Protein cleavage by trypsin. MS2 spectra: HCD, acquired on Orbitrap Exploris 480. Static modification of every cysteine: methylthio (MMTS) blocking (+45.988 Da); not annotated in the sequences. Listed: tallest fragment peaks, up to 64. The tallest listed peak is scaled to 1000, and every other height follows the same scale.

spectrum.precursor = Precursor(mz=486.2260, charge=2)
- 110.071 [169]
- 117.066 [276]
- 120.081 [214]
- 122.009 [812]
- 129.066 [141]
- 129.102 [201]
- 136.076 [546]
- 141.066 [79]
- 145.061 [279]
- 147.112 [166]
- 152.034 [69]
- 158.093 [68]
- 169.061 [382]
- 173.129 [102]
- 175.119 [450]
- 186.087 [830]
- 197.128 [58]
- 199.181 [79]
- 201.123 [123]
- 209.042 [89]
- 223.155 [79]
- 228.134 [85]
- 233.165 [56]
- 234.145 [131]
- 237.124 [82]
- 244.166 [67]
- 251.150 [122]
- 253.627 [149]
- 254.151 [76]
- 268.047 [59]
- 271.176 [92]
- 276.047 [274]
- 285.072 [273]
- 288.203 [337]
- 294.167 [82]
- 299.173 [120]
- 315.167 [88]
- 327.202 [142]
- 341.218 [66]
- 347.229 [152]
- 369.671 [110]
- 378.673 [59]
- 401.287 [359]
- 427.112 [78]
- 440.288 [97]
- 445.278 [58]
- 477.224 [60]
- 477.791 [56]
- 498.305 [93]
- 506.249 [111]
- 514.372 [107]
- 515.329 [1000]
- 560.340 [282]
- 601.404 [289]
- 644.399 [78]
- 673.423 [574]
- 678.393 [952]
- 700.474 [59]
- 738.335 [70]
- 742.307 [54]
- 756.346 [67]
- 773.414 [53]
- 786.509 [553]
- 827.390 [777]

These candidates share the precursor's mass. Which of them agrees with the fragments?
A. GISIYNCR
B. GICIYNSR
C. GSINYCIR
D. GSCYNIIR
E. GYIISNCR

Answer D: GSCYNIIR.

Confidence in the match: near certain
Matched peaks: 117.066 a2; 136.076 immonium Y; 145.061 b2; 158.093 y1-NH3; 175.119 y1; 228.134 int. NI; 271.176 y2-NH3; 276.047 b3-H2O; 288.203 y2; 341.218 int. NII; 401.287 y3; 427.112 int. CYN; 477.224 precursor-H2O(2+); 498.305 y4-NH3; 515.329 y4; 678.393 y5; 827.390 y6
Apparently also in the isolation window: GQIINVLSK, 2+, precursor 486.30. Ions: 147.112 y1; 186.087 b2; 234.145 y2; 299.173 b3; 347.229 y3; 560.340 y5; 673.423 y6; 786.509 y7